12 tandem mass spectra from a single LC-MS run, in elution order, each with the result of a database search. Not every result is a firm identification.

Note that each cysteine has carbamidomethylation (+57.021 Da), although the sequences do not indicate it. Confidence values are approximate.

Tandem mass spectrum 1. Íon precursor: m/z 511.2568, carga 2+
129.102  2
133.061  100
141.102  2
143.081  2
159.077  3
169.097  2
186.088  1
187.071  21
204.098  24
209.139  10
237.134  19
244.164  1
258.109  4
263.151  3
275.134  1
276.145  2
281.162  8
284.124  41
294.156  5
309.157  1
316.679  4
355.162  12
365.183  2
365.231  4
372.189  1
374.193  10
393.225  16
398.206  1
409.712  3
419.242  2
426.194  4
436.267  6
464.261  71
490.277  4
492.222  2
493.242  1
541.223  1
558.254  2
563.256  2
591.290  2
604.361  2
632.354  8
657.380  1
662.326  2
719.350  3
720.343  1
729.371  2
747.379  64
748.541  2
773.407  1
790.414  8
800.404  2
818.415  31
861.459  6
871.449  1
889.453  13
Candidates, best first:
1. HVGVAPADAAN, probability 0.99
Observed mass: 1020.499 Da; Termini: one end was not made by the enzyme
Peak assignments:
133.061,y1
141.102,AP-CO internal
143.081,AA internal
169.097,AP internal
186.088,y2-H2O
187.071,y2-NH3
204.098,y2
209.139,a2
237.134,b2
258.109,y3-NH3
275.134,y3
276.145,b3-H2O
281.162,b6++
284.124,PAD internal
294.156,b3
316.679,b7++
355.162,APAD internal
365.231,a4
374.193,b8++
393.225,b4
409.712,b9++
436.267,a5
464.261,b5
541.223,y6-NH3
558.254,y6
604.361,a7
632.354,b7
729.371,b8-H2O
747.379,b8
800.404,b9-H2O
818.415,b9
861.459,a10
871.449,b10-H2O
889.453,b10

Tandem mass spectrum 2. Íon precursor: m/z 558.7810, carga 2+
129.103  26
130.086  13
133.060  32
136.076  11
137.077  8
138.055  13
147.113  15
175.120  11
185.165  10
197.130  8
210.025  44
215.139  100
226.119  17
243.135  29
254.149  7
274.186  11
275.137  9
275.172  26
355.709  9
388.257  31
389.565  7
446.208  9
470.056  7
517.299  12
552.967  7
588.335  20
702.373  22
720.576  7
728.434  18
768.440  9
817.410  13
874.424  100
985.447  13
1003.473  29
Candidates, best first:
1. LEGN(deam)NAELGAK, probability 0.90
2. LEGNN(deam)AELGAK, probability 0.10
Too few site-determining ions to place the modification firmly.
Observed mass: 1115.547 Da
Peak assignments, assuming the first:
129.103,y1-H2O
130.086,y1-NH3
147.113,y1
215.139,a2
243.135,b2
275.172,y3
388.257,y4
517.299,y5
588.335,y6
702.373,y7
817.410,y8
874.424,y9
985.447,y10-H2O
1003.473,y10

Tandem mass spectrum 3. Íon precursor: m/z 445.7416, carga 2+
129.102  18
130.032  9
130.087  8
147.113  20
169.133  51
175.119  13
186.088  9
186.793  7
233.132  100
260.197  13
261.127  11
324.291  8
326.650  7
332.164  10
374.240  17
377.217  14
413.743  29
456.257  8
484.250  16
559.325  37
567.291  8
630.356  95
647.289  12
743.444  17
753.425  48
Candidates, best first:
1. M(ox)LAGQNLK, probability 0.99
Observed mass: 889.469 Da; Termini: one end was not made by the enzyme
Peak assignments:
129.102,y1-H2O
130.087,y1-NH3
147.113,y1
186.088,GQ internal
233.132,a2
260.197,y2
261.127,b2
332.164,b3
374.240,y3
413.743,prec-CH4SO++
559.325,y5
567.291,b6-CH4SO
630.356,y6
743.444,y7

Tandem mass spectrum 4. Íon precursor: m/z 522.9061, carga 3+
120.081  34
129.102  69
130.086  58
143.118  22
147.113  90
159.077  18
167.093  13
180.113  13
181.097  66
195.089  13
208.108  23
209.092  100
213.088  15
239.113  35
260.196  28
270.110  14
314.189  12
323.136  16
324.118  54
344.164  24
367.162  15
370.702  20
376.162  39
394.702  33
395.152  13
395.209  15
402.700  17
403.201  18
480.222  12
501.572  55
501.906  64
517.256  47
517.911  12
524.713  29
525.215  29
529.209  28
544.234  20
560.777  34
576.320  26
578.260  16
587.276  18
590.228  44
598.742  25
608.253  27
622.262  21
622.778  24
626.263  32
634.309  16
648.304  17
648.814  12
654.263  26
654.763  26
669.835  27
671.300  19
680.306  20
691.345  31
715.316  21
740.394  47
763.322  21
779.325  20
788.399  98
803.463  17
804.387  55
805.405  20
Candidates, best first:
1. QPD(-h2o)AM(ox)THPDGMQIK, probability 0.45
2. QPDAM(ox)T(-h2o)HPDGMQIK, probability 0.35
Too few site-determining ions to place the modification firmly.
Observed mass: 1565.696 Da
Peak assignments, assuming the first:
129.102,y1-H2O
130.086,y1-NH3
147.113,y1
208.108,b2-H2O
209.092,b2-NH3
260.196,y2
270.110,PDG internal
323.136,b3
376.162,b4-H2O
394.702,y7++
480.222,y13+++
501.572,prec-CH4SO+++
501.906,prec-CH4SO+++ isotope
524.713,b10++
525.215,b10++ isotope
529.209,PDGMQ internal
576.320,y5
578.260,y10-H2O++
587.276,y10++
590.228,b11++
654.263,b12++
654.763,b12++ isotope
671.300,y12++
691.345,y6
715.316,b7-CH4SO
779.325,b7
788.399,y7

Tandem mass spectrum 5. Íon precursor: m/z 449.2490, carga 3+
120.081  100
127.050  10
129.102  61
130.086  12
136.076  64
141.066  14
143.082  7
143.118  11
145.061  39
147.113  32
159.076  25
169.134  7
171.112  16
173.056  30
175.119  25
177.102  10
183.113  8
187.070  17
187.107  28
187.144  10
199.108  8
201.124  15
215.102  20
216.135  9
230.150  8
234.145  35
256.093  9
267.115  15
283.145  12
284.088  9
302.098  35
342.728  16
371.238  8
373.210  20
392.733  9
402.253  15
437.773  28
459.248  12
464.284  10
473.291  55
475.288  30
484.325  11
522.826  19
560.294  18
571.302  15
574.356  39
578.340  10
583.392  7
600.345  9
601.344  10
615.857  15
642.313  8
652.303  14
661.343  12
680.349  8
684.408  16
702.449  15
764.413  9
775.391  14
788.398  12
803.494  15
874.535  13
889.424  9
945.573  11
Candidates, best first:
1. N(deam)GEVAATKVGALSK, probability 0.99
Observed mass: 1344.725 Da
Peak assignments:
129.102,y1-H2O
130.086,y1-NH3
143.082,AA internal
143.118,VA-CO internal
145.061,a2
147.113,y1
159.076,GE-CO internal
171.112,VA internal
173.056,b2
187.070,GE internal
201.124,y4-NH3++
216.135,y2-H2O
230.150,TK internal
234.145,y2
284.088,b3-H2O
302.098,b3
342.728,y7-H2O++
402.253,y8++
437.773,y9++
464.284,y10-H2O++
473.291,y10++
475.288,y5
522.826,y11++
574.356,y6
578.340,y12-H2O++
615.857,y13++
702.449,y7
803.494,y8
874.535,y9
945.573,y10

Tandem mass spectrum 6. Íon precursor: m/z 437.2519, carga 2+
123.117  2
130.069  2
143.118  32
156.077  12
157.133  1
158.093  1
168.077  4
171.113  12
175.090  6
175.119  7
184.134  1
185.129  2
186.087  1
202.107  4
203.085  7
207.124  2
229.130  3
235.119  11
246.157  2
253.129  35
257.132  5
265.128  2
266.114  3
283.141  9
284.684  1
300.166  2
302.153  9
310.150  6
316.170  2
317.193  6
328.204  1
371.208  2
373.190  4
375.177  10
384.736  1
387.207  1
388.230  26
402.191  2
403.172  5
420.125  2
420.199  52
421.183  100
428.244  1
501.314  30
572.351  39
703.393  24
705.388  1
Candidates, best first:
1. GLMAIAAAR, probability 0.99
Observed mass: 872.489 Da; Termini: one end was not made by the enzyme
Peak assignments:
143.118,a2
157.133,AI-CO internal
158.093,y1-NH3
171.113,b2
175.090,MA-CO internal
175.119,y1
185.129,AI internal
203.085,MA internal
229.130,y2-NH3
246.157,y2
300.166,y3-NH3
302.153,b3
316.170,LMA internal
317.193,y3
371.208,y4-NH3
373.190,b4
387.207,MAIA internal
388.230,y4
428.244,prec-H2O++
501.314,y5
572.351,y6
703.393,y7

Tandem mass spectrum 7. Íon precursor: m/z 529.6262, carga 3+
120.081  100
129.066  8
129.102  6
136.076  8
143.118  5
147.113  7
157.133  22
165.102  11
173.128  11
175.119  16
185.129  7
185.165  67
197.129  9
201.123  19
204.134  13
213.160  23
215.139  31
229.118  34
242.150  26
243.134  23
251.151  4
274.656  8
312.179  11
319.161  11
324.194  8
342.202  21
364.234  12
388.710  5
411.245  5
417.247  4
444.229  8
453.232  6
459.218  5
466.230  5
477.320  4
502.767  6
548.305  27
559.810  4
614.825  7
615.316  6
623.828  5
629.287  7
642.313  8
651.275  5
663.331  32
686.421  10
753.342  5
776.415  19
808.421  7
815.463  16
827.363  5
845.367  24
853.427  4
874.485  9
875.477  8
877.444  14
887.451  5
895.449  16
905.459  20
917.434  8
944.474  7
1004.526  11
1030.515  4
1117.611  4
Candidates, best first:
1. AGLVELVEIN(deam)HVHR, probability 0.99
Observed mass: 1585.857 Da
Peak assignments:
129.066,b2
175.119,y1
242.150,b3
274.656,y4++
312.179,y2
324.194,LVE-H2O internal
342.202,LVE internal
388.710,y6++
411.245,y3
444.229,y7-H2O++
453.232,y7++
502.767,y8++
548.305,y4
614.825,y10-H2O++
615.316,y10-NH3++
623.828,y10++
663.331,y5
776.415,y6
887.451,y7-H2O
905.459,y7
1004.526,y8
1117.611,y9

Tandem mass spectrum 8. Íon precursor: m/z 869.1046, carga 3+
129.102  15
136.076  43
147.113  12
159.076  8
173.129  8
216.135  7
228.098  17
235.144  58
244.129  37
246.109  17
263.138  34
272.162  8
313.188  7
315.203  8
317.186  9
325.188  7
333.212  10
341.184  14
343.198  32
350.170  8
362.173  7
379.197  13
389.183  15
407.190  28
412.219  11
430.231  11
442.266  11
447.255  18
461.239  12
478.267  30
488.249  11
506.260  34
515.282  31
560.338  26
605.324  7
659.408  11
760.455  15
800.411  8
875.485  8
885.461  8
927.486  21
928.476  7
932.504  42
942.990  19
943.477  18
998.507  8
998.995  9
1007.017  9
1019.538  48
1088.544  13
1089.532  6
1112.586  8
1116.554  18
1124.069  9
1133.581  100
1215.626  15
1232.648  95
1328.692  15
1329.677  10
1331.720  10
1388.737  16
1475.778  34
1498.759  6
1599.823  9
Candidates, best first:
1. SASLAYQN(deam)AVTAVSEGKPDSIPAAEK, probability 0.98
Observed mass: 2604.292 Da
Peak assignments:
129.102,y1-H2O
136.076,immonium Y
147.113,y1
159.076,b2
228.098,b3-H2O
246.109,b3
272.162,ASL internal
341.184,b4-H2O
343.198,ASLA internal
412.219,b5-H2O
430.231,b5
515.282,y5
800.411,y16++
885.461,y18++
927.486,y9
942.990,y19++
998.507,y20-NH3++
1007.017,y20++
1088.544,y21++
1089.532,b11-H2O
1112.586,y11
1124.069,y22++
1215.626,y24-NH3++
1328.692,y13
1498.759,y15
1599.823,y16

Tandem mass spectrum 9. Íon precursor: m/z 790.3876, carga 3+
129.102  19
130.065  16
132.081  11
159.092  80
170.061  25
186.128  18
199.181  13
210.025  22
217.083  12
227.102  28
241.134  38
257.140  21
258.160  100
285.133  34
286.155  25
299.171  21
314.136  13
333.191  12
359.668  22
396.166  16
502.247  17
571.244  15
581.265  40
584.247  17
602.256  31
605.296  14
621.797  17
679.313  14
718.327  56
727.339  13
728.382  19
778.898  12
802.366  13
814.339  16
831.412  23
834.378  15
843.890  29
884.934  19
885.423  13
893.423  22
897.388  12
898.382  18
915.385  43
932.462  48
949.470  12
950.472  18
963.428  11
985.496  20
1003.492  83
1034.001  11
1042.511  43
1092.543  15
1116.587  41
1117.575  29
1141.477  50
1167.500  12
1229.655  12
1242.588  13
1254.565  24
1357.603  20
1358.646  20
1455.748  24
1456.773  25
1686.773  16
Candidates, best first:
1. WVNALVSELN(deam)DKEQHGSQWK, probability 0.90
Observed mass: 2368.141 Da
Peak assignments:
129.102,y1-H2O
159.092,immonium W
258.160,a2
286.155,b2
299.171,NAL internal
333.191,y2
605.296,y5
621.797,y10++
679.313,y11++
727.339,y12-NH3++
843.890,y14++
893.423,y15++
985.496,y17++
1034.001,y18-NH3++
1042.511,y18++
1242.588,b11
1357.603,y11
1686.773,y14

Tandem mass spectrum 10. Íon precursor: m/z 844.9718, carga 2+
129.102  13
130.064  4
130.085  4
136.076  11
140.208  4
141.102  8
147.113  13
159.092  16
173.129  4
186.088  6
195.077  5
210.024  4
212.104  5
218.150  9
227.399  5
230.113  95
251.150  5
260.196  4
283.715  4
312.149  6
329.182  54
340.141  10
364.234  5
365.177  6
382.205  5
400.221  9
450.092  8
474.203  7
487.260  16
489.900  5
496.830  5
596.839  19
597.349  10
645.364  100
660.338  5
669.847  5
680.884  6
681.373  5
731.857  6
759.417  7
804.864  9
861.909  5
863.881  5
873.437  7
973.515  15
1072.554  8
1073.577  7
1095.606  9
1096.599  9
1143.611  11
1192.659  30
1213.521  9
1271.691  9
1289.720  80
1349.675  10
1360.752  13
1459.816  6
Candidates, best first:
1. TQVAPPGVTAHVVDVAK, probability 0.90
Observed mass: 1687.929 Da; Termini: one end was not made by the enzyme
Peak assignments:
129.102,y1-H2O
130.085,y1-NH3
147.113,y1
212.104,b2-H2O
218.150,y2
230.113,b2
329.182,b3
382.205,b4-H2O
400.221,b4
596.839,y12++
645.364,y13++
680.884,y14++
1095.606,y11
1192.659,y12
1271.691,y13-H2O
1289.720,y13
1360.752,y14
1459.816,y15

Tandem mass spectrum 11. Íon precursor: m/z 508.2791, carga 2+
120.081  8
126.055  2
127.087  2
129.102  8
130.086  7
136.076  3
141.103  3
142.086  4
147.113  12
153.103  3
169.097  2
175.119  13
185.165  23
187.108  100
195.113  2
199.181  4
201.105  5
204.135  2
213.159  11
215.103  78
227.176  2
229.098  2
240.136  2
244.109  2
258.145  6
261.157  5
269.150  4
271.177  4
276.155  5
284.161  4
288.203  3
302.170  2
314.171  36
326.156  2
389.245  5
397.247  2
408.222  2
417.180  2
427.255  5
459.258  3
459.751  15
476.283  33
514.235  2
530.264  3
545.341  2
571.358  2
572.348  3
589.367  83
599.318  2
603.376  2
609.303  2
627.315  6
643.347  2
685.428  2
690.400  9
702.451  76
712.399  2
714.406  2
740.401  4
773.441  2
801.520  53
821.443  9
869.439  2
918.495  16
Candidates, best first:
1. PPMSTLLEK, probability 0.90
Observed mass: 1014.544 Da; Termini: one end was not made by the enzyme
Peak assignments:
129.102,y1-H2O
130.086,y1-NH3
147.113,y1
195.113,b2
258.145,y2-H2O
276.155,y2
326.156,b3
389.245,y3
459.751,y8++
514.235,b5
599.318,a6
603.376,y5
609.303,b6-H2O
627.315,b6
690.400,y6
740.401,b7
821.443,y7
869.439,b8
918.495,y8

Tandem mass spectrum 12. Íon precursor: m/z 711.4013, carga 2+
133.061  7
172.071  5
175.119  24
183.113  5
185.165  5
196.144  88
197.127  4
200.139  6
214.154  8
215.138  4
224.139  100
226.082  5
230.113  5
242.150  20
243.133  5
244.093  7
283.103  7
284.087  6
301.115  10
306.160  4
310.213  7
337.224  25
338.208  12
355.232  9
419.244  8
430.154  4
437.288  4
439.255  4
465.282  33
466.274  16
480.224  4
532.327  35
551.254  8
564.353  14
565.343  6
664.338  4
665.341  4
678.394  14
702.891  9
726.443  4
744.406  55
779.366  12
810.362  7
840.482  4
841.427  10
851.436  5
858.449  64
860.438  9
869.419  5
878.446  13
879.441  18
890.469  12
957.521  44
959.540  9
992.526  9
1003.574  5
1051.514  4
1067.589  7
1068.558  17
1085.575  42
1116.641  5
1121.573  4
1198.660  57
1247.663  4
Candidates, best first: not identified
Observed mass: 1420.788 Da

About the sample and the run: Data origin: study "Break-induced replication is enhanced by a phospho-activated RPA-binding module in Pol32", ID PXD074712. The study covers Escherichia coli and Saccharomyces cerevisiae. Sample details: material: recombinant Trx-Pol32 RBM (aa 248-264) fusion protein expressed in E. coli; treatment: in vitro kinase reaction with TAP-tagged Cdc7. The digestion used trypsin. Instrument: Orbitrap Exploris 480, HCD.